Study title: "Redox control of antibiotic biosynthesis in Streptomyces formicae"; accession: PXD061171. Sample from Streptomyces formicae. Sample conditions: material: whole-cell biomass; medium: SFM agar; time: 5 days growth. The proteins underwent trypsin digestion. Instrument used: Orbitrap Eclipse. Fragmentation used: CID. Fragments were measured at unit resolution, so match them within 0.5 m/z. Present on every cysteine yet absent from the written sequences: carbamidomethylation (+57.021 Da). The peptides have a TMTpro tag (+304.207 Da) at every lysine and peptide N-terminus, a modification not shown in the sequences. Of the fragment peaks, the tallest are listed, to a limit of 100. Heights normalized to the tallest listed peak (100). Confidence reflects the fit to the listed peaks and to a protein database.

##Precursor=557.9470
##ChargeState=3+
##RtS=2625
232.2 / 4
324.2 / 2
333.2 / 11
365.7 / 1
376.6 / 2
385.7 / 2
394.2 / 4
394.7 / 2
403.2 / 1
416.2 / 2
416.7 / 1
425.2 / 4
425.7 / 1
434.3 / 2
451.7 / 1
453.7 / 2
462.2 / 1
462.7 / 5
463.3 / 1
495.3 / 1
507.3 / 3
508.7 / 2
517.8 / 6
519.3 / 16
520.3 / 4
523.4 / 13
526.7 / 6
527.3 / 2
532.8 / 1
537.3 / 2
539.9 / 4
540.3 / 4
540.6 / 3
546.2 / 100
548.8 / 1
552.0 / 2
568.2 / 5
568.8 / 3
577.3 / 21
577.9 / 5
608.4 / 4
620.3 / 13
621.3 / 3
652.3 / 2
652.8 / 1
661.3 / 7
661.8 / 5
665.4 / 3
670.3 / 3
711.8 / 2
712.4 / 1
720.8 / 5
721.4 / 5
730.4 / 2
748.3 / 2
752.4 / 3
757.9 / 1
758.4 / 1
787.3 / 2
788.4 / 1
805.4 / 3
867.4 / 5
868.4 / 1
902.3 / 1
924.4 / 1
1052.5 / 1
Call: TTTGSDGQTWTGR
Assignment confidence: almost certain
PTMs: only the fixed ones; Monoisotopic mass: 1670.8185 Da; Bonds covered: 10 of 12; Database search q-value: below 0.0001; Observed mass: 1670.819 Da; Order taken from the database: T1-T2, G12-R13
Peak assignments:
- y2, 232.2
- y3, 333.2
- y4, 519.3
- y5, 620.3
- y7, 805.4
- b2, 507.3
- b3, 608.4
- b4, 665.4
- b5, 752.4
- b6, 867.4
- b7^2, 462.7
- b8^2, 526.7
- b9^2, 577.3
- b10^2, 670.3
- b11^2, 720.8
- y7-18^2, 394.2
- b6-18^2, 425.2
- b8-18^2, 517.8
- b10-18^2, 661.3
- b11-18^2, 711.8
- y4 13C, 520.3
- y5 13C, 621.3
- b6 13C, 868.4